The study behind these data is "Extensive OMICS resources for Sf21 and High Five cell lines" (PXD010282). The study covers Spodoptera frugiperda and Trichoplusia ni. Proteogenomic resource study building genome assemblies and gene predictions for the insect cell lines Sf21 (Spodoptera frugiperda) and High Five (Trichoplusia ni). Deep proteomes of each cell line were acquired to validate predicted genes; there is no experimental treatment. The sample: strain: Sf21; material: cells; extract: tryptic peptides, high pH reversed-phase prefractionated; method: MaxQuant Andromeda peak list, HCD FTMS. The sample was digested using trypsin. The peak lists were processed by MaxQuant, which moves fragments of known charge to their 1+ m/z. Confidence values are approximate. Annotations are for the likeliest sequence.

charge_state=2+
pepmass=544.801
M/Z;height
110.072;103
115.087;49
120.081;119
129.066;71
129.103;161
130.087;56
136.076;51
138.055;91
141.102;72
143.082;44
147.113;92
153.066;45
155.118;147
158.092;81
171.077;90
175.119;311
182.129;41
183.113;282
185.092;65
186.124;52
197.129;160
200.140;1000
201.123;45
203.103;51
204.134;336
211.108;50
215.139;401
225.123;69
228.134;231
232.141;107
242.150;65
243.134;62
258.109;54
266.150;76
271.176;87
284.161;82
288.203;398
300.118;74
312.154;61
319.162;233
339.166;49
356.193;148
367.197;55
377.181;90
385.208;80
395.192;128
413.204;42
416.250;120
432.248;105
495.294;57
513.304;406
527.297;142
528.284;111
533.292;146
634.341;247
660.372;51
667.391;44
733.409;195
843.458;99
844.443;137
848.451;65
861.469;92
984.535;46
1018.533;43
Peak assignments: 200.140 -> a2, 204.134 -> y2, 634.341 -> y6, 319.162 -> y3, 228.134 -> b2, 733.409 -> y7, 129.103 -> y1-18, 356.193 -> b3, 533.292 -> y5, 844.443 -> y8-17, 432.248 -> y4, 843.458 -> y8-18, 147.113 -> y1, 861.469 -> y8, 130.087 -> y1-17, 186.124 -> y2-18, 211.108 -> b2-17, 339.166 -> b3-17
Top hit: NLQVTTLDGK
Conf.: confident
Molecular formula: C46H81N13O17; Monoisotopic mass: 1087.5873 Da; Explained intensity: 41%; Observed mass: 1087.587 Da; Residues the ladder does not order: N1-L2